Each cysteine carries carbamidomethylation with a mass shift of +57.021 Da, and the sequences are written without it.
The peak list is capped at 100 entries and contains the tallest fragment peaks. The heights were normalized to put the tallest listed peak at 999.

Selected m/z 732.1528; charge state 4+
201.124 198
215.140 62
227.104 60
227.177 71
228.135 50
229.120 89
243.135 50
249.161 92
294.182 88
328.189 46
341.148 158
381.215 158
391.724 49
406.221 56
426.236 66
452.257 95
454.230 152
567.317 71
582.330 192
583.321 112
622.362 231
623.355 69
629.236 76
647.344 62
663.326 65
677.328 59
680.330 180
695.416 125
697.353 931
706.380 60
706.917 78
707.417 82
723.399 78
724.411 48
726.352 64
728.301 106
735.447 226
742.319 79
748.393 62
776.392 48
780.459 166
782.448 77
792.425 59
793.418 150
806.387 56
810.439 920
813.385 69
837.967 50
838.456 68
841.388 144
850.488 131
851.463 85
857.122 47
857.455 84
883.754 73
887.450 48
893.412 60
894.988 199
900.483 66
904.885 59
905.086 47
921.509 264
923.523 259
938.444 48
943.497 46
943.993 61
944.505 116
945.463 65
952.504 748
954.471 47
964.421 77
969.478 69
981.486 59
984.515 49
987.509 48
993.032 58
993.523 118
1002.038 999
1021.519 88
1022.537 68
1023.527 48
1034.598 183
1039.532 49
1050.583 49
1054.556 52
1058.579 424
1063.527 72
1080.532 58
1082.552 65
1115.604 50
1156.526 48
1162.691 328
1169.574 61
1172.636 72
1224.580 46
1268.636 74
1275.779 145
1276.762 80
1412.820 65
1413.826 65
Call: DLKPENILVDNDFHIKIADLGLASFK
Match confidence: 0.99
PTMs: none
Formula: C134H213N33O40
Monoisotopic mass: 2924.5648 Da
Bonds covered: 19 of 25
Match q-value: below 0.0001
Assignments: 201.12 [a2]; 227.10 [internal PE]; 227.18 [internal IL]; 228.14 [internal NI]; 229.12 [b2]; 294.18 [y2]; 328.19 [internal LVD]; 341.15 [internal PEN]; 381.22 [y3]; 452.26 [y4]; 454.23 [internal PENI]; 567.32 [internal PENIL]; 622.36 [y6]; 680.33 [b6-17]; 697.35 [b6]; 706.92 [y13^2+]; 707.42 [y13^2+ 13C]; 735.45 [y7]; 780.46 [y14^2+]; 782.45 [a7]; 792.43 [b7-18]; 793.42 [b7-17]; 810.44 [b7]; 837.97 [y15^2+]; 857.12 [y23^3+]; 857.46 [y23^3+ 13C]; 894.99 [y16^2+]; 921.51 [y9]; 923.52 [b8]; 943.50 [y17-18^2+]; 943.99 [y17-17^2+]; 952.50 [y17^2+]; 993.03 [y18-18^2+]; 993.52 [y18-17^2+]; 1002.04 [y18^2+]; 1034.60 [y10]; 1058.58 [y19^2+]; 1162.69 [y11]; 1275.78 [y12]; 1412.82 [y13]; 1413.83 [y13 13C]

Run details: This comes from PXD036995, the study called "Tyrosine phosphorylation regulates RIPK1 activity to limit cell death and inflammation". Sample source (organism): Homo sapiens. Sample details: strain: HEK293T; material: cells; genotype: overexpression of Flag-tagged human RIPK1; treatment: anti-Flag pull-down of Flag-RIPK1; extract: anti-Flag immunoprecipitate, in-gel tryptic digest. The enzyme used for digestion was trypsin. Spectra were recorded on Orbitrap Fusion using HCD fragmentation.